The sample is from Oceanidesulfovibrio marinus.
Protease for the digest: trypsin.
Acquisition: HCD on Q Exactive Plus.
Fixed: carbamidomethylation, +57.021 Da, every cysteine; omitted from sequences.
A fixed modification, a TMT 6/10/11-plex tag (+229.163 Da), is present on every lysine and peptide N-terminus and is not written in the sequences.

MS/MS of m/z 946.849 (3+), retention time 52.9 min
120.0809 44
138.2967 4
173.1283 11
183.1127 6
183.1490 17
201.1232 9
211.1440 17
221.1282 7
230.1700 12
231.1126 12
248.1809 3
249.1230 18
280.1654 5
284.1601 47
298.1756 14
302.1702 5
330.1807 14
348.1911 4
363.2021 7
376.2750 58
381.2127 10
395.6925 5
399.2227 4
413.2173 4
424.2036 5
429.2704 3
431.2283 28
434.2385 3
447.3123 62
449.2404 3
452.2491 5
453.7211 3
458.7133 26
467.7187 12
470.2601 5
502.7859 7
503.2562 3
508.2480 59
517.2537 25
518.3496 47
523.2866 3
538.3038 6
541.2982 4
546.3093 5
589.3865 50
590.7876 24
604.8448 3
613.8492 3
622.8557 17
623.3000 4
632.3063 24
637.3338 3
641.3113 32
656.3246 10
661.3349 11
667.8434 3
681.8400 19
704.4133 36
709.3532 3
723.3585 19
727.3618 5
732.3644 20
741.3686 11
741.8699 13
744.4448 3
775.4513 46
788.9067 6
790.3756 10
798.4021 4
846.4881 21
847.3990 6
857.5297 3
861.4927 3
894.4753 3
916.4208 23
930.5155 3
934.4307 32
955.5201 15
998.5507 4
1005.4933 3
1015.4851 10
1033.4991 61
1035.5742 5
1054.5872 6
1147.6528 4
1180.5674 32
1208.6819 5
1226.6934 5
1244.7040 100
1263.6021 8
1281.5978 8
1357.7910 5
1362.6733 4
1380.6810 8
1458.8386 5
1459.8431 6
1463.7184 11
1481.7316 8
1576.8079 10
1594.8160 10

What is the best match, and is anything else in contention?
STQDEGSVFTVTLPLSTAADAAAK - near certain

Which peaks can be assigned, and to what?
1244.7040 = y11; 447.3123 = y2; 1033.4991 = b8; 376.2750 = y1; 589.3865 = y4; 284.1601 = int. TVT-H2O; 518.3496 = y3; 775.4513 = y6; 120.0809 = imm. F; 704.4133 = y5; 934.4307 = b7; 1180.5674 = b9; 916.4208 = b7-H2O; 846.4881 = y7; 249.1230 = int. FT; 211.1440 = int. LP; 183.1490 = int. LP-CO; 622.8557 = y11^2+; 298.1756 = int. PLS; 330.1807 = int. VFT-H2O; 230.1700 = tag ion; 231.1126 = int. FT-H2O; 661.3349 = b4; 1463.7184 = b12-H2O; 173.1283 = int. TV-CO; 1015.4851 = b8-H2O; 1594.8160 = b13; 1576.8079 = b13-H2O; 790.3756 = b5; 201.1232 = int. TV; 1263.6021 = b10-H2O; 1481.7316 = b12; 1380.6810 = b11; 221.1282 = int. FT-CO; 847.3990 = b6; 183.1127 = int. TV-H2O; 1459.8431 = y13 isotope; 302.1702 = int. TVT; 1226.6934 = y11-H2O; 1458.8386 = y13; 1357.7910 = y12; 470.2601 = int. PLSTA; 546.3093 = b3; 280.1654 = int. PLS-H2O; 541.2982 = int. PLSTAA; 1362.6733 = b11-H2O; 348.1911 = int. VFT; 1147.6528 = y10; 399.2227 = int. PLST; 930.5155 = y8-NH3; 449.2404 = int. FTVT; 613.8492 = y11-H2O^2+